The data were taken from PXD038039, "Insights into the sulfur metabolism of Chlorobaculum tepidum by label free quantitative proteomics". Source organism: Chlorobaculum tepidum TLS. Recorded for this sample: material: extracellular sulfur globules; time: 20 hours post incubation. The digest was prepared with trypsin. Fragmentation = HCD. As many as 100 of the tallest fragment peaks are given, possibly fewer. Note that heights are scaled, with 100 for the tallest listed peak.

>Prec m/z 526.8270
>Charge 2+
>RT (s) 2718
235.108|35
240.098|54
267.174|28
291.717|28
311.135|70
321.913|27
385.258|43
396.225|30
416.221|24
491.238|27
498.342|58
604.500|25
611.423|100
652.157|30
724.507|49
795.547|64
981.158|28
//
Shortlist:
1) EQALIIPIR [0.99]
Modified residues: none | Formula: C48H85N13O13 | Monoisotopic mass: 1051.6390 Da | Explained intensity: 61% | Protein's organism: Chlorobaculum tepidum | Precursor neutral mass: 1051.639 Da | Residues the ladder does not order: E1-Q2, P7-R9
Peaks accounted for: [(385.258, "y(3)"), (498.342, "y(4)"), (611.423, "y(5)"), (724.507, "y(6)"), (795.547, "y(7)"), (240.098, "b(2)-H2O"), (311.135, "b(3)-H2O")]